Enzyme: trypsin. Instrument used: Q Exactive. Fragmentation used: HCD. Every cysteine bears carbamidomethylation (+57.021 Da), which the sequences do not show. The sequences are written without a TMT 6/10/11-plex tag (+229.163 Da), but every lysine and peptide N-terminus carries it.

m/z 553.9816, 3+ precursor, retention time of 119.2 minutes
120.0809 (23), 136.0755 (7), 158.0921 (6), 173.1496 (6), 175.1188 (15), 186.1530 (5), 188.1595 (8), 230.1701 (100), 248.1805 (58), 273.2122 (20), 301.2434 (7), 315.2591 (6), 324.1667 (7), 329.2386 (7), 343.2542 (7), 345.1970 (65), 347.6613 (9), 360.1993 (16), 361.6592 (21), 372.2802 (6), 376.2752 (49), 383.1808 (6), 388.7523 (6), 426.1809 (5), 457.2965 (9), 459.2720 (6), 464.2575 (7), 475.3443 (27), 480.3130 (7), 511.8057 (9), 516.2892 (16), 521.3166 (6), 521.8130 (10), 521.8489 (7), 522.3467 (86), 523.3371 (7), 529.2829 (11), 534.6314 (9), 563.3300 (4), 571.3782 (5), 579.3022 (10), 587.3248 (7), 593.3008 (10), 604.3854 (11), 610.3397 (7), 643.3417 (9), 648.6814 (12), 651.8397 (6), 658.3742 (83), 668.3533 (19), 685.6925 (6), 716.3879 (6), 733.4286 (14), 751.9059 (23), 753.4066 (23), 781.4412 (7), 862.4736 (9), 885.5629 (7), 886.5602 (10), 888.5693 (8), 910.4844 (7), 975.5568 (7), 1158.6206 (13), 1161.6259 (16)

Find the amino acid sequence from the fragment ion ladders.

The uncharged mass of the precursor at m/z 553.9816 (3+) is 1658.923 Da.

We read the y series from the C-terminus, starting from water plus a proton (19.018):
y1 376.2752: +357.2574 = K(+229.16)
y2 475.3443: +99.0691 = V
y3 604.3854: +129.0411 = E
y4 733.4286: +129.0432 = E
y5 862.4736: +129.0450 = E
y6 975.5568: +113.0832 = L/I
Difference between MH+ and the last y ion: 684.37 = a gap of unknown composition

b ladder (N-terminus first), start = proton (1.007):
b1 345.1970: +344.1897 = D with the terminal +229.16
b3 529.2829: +184.0859 = a gap that fits P + S (order open)

From b 529.2829, y 975.5568 and the neutral mass: 156.10 = R

Sequence with mass gaps: D<184.0859>RLEEEVK. Read L as L or I.

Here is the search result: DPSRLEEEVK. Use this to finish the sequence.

- PS: calculated 184.085, observed 184.0859
Total: 1658.924 Da calculated, 1658.923 Da from the precursor.

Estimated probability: 99%
Annotation: {"376.28": "y1", "475.34": "y2", "604.39": "y3", "733.43": "y4", "862.47": "y5", "975.56": "y6", "658.37": "y9++", "345.20": "b1", "529.28": "b3", "464.26": "b6++", "593.30": "b8++", "668.35": "b4-NH3", "781.44": "b5-NH3", "910.48": "b6-NH3", "230.17": "cleaved tag"}